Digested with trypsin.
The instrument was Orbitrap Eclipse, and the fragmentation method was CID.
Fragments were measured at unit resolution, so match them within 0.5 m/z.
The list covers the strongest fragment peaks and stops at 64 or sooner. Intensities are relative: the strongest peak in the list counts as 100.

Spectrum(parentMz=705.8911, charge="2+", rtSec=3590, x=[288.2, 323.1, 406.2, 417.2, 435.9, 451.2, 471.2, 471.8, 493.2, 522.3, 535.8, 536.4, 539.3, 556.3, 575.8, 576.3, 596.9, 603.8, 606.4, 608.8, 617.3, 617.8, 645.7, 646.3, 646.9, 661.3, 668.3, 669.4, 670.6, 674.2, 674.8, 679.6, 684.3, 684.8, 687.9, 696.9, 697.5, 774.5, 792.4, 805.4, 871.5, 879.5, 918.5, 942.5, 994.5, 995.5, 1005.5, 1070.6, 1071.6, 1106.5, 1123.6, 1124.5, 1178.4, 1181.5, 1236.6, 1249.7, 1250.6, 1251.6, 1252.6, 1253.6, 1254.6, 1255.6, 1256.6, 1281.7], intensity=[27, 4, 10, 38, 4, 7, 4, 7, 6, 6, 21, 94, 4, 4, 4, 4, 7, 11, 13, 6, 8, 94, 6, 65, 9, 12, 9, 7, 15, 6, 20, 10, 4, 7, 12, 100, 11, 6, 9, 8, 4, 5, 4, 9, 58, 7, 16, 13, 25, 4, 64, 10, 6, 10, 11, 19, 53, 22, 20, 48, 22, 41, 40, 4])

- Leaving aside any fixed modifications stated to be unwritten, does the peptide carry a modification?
  Yes, modified as follows: a TMTpro tag on the N-terminus.

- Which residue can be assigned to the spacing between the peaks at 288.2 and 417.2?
  The two peaks differ by 129.0; this matches glutamate (E), residue mass 129.0.

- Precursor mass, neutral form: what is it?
  The value is 1409.768 Da, the product of (m/z − 1.00728) and 2.

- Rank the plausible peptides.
  (+304.21)-TSISVSDELR - 0.99

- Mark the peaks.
    288.2 y2
  406.2 b1
  417.2 y3
  493.2 b2
  606.4 b3
  696.9 parent-18(2+)
  774.5 b5-18
  792.4 b5
  805.4 y7
  879.5 b6
  918.5 y8
  994.5 b7
  995.5 b7 M+1
  1005.5 y9
  1106.5 b8-17
  1123.6 b8
  1124.5 b8 M+1
  1236.6 b9

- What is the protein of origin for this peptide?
  Membrane associated protein (KY5_1116c, A0A291Q3T3), residues 246 to 255.

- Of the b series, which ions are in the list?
  b1, b2, b3, b5, b6, b7, b8 and b9.

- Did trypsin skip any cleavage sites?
  None present.